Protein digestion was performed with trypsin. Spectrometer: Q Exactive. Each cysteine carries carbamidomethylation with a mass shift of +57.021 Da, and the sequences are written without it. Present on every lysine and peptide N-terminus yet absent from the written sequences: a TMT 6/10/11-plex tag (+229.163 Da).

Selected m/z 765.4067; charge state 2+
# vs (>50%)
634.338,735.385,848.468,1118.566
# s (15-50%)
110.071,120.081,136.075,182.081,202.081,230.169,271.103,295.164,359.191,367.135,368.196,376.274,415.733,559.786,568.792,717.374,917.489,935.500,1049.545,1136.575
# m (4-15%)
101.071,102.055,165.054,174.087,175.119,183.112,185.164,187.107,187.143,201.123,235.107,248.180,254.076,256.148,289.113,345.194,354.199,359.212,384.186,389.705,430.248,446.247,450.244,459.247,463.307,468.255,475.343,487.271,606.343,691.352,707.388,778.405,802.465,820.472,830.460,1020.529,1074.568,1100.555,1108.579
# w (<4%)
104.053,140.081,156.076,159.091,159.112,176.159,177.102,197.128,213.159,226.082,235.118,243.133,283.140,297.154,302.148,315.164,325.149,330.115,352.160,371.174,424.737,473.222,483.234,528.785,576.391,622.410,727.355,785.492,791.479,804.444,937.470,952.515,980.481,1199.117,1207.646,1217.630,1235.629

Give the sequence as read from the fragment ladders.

The precursor is at m/z 765.4067, its charge is 2+, and its neutral mass is 1528.799 Da.

y ladder, starting at 19.018 for water plus a proton, read from the C-terminus:
y1 182.081: +163.063 = Y
y2 295.164: +113.083 = L/I
y? 1100.555: +805.391 = a stretch of undetermined residues
Gap from the last y ion to MH+: 429.25 = a gap that may be A + E, after taking off the terminal +229.16 (this step gives no order)

Reading from the N-terminal end, the b series starts at a proton (1.007):
b1 359.212: +358.205 = E with the terminal +229.16
b2 430.248: +71.036 = A
b3 487.271: +57.023 = G
b4 634.338: +147.067 = F
b5 735.385: +101.047 = T
b6 848.468: +113.083 = L/I
b7 935.500: +87.032 = S
b8 1049.545: +114.045 = N
b9 1136.575: +87.030 = S
MH+ less water exceeds the last b ion by 375.22, corresponding to a stretch of undetermined residues

The complement of y 295.164 lies 99.07 from b 1136.575: V

The peptide that matches is EAGFTLSNSVLY, with a calculated mass of 1528.798 Da. These steps cannot tell L from I.

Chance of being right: 99%
Identified fragments: 182.081 -> y(1) | 295.164 -> y(2) | 1100.555 -> y(10) | 359.212 -> b(1) | 430.248 -> b(2) | 487.271 -> b(3) | 634.338 -> b(4) | 735.385 -> b(5) | 848.468 -> b(6) | 935.500 -> b(7) | 1049.545 -> b(8) | 1136.575 -> b(9) | 717.374 -> b(5)-H2O | 830.460 -> b(6)-H2O | 917.489 -> b(7)-H2O | 1118.566 -> b(9)-H2O | 1217.630 -> b(10)-H2O | 606.343 -> a(4) | 707.388 -> a(5) | 820.472 -> a(6) | 1108.579 -> a(9) | 159.112 -> int SV-CO | 174.087 -> int SN-CO | 183.112 -> int LS-H2O | 185.164 -> int VL-CO | 187.107 -> int SV | 201.123 -> int LS | 202.081 -> int SN | 213.159 -> int VL | 271.103 -> int SNS-H2O | 289.113 -> int SNS | 297.154 -> int LSN-H2O | 315.164 -> int LSN | 102.055 -> immonium E | 120.081 -> immonium F | 136.075 -> immonium Y | 230.169 -> intact tag